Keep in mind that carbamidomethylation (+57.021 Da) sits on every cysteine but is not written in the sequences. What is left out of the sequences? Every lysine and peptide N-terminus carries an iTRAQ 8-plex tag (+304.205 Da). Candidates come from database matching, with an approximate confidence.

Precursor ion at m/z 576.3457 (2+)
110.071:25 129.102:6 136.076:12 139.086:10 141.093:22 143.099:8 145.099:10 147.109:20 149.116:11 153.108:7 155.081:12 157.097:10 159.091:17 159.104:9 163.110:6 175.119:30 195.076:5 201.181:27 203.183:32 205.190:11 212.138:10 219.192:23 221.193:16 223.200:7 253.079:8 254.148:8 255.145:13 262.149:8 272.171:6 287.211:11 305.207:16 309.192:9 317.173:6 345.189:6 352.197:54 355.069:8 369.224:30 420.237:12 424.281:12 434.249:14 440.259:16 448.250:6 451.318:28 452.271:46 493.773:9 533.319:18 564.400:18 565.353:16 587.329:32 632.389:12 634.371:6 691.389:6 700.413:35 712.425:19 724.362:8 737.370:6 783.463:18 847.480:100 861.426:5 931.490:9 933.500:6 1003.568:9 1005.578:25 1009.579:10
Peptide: FIFAPPR
Certainty: very strong, 99%
Lower-ranked matches: nothing close
Molecular formula: C50[13C]7H86N13[15N]O11; Theoretical neutral mass: 1150.6806 Da; Error: -3.2 ppm; Cleavages seen: 6 of 6; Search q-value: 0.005; Observed mass: 1150.677 Da; Order not shown by the fragments: none
Fragment annotation:
110.071 25 ?
129.102 6 ?
136.076 12 ?
139.086 10 ?
141.093 22 ?
143.099 8 ?
145.099 10 ?
147.109 20 ?
149.116 11 ?
153.108 7 ?
155.081 12 ?
157.097 10 ?
159.091 17 ?
159.104 9 ?
163.110 6 ?
175.119 30 y1
195.076 5 ?
201.181 27 ?
203.183 32 ?
205.190 11 ?
212.138 10 ?
219.192 23 ?
221.193 16 ?
223.200 7 ?
253.079 8 ?
254.148 8 ?
255.145 13 y2-NH3
262.149 8 ?
272.171 6 y2
287.211 11 ?
305.207 16 ?
309.192 9 ?
317.173 6 ?
345.189 6 ?
352.197 54 y3-NH3
355.069 8 ?
369.224 30 y3
420.237 12 ?
424.281 12 a1
434.249 14 ?
440.259 16 y4
448.250 6 ?
451.318 28 ?
452.271 46 ?
493.773 9 ?
533.319 18 ?
564.400 18 ?
565.353 16 ?
587.329 32 y5
632.389 12 ?
634.371 6 ?
691.389 6 ?
700.413 35 y6
712.425 19 b3
724.362 8 ?
737.370 6 ?
783.463 18 b4
847.480 100 ?
861.426 5 ?
931.490 9 ?
933.500 6 ?
1003.568 9 ?
1005.578 25 ?
1009.579 10 ?

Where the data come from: The sample originates from Penaeus vannamei. Sample details: material: hepatopancreas; treatment: white spot syndrome virus infection; time: 12 h post infection. The digesting enzyme was trypsin. Recorded on Q Exactive HF.